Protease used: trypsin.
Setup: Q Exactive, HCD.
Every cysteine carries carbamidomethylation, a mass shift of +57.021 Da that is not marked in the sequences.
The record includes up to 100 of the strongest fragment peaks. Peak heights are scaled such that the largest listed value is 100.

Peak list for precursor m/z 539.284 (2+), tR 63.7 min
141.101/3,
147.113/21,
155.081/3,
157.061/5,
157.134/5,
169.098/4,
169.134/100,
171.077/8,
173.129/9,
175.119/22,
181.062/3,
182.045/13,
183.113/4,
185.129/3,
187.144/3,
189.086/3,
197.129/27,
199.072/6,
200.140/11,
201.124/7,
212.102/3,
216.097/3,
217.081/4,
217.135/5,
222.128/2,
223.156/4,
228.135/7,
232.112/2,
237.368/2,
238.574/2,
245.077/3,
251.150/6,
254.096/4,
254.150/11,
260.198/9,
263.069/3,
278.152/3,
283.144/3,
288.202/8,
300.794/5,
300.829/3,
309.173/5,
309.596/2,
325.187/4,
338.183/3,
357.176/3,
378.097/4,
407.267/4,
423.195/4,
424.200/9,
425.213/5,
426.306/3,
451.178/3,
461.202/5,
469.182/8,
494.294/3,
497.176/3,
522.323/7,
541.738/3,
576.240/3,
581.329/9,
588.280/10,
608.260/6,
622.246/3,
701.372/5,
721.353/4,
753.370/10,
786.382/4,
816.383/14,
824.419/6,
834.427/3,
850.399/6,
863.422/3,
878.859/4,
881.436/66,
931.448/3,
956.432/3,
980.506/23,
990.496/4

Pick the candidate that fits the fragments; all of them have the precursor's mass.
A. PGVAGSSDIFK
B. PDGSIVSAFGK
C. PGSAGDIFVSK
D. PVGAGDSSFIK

(D)
The counts of b and y ions that match are 9 for A, 3 for B, 4 for C and 13 for D.

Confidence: confident
Fragment ions: 147.113 = y1 | 260.198 = y2 | 407.267 = y3 | 494.294 = y4 | 581.329 = y5 | 753.370 = y7 | 824.419 = y8 | 881.436 = y9 | 980.506 = y10 | 197.129 = b2 | 254.150 = b3 | 325.187 = b4 | 931.448 = b10 | 863.422 = y9-H2O | 169.134 = a2 | 228.135 = internal VGA